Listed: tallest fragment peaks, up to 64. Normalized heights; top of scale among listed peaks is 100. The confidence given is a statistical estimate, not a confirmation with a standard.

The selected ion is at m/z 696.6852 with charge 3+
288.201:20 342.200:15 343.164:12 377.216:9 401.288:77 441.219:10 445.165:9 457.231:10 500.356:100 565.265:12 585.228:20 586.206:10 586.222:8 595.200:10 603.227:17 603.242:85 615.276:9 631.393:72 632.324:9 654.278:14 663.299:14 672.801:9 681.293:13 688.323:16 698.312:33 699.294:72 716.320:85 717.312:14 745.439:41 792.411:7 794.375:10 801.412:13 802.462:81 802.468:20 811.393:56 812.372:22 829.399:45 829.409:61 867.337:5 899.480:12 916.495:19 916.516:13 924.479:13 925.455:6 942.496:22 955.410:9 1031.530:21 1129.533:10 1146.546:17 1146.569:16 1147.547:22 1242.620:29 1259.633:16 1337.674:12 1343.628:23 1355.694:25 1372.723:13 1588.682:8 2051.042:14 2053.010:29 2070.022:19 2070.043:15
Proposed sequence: TGTNNDILLDDNGNMVILR, firm
Modifications: none
Calculated monoisotopic mass: 2087.0317 Da
Share of listed intensity explained: 76%
Backbone bonds with an ion: 12 of 18
Explained peaks:
288.201  y2+
401.288  y3+
500.356  y4+
631.393  y5+
745.439  y6+
802.462  y7+
916.495  y8+
1031.530  y9+
1146.569  y10+
1259.633  y11+
1372.723  y12+
603.242  b6+
716.320  b7+
829.409  b8+
942.496  b9+
1343.628  b13+
1588.682  b15+
899.480  y8-NH3+
1129.533  y10-NH3+
565.265  y10-NH3++
1242.620  y11-NH3+
1355.694  y12-NH3+
792.411  y14-NH3++
585.228  b6-H2O+
586.206  b6-NH3+
698.312  b7-H2O+
699.294  b7-NH3+
811.393  b8-H2O+
812.372  b8-NH3+
924.479  b9-H2O+
925.455  b9-NH3+
688.323  a7+
801.412  a8+
342.200  int(DIL)
343.164  int(NDI)
445.165  int(TNND)
457.231  int(LLDD)

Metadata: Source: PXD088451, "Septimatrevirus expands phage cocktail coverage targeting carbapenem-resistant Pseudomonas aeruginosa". Digestion of the proteins employed trypsin. These spectra were measured on timsTOF HT.